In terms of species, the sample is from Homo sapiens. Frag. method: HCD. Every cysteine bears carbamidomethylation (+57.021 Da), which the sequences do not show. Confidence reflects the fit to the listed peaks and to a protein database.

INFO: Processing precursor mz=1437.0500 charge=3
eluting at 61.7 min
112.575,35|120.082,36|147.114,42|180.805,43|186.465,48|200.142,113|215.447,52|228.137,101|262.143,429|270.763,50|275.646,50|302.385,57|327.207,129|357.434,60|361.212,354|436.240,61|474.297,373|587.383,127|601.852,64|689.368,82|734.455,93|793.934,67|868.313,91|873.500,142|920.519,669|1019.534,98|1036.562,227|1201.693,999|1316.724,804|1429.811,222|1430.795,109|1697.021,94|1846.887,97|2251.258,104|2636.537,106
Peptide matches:
* LVAAGYALYGSATMLVLAMDCGVNCFMLDPAIGEFILVDK, probability 90%
Modifications: only the fixed ones | Elemental formula: C194H306N44O56S5 | Source protein: Fructose-1,6-bisphosphatase 1 (FBP1, P09467) | Measured neutral mass: 4308.128 Da | Order not shown by the fragments: L1-M27, P30-I32, G33-E34
Annotation: 120.082 imm. F, 147.114 y1, 262.143 y2, 361.212 y3, 474.297 y4, 587.383 y5, 734.455 y6, 920.519 y8, 1201.693 y11, 1316.724 y12, 1429.811 y13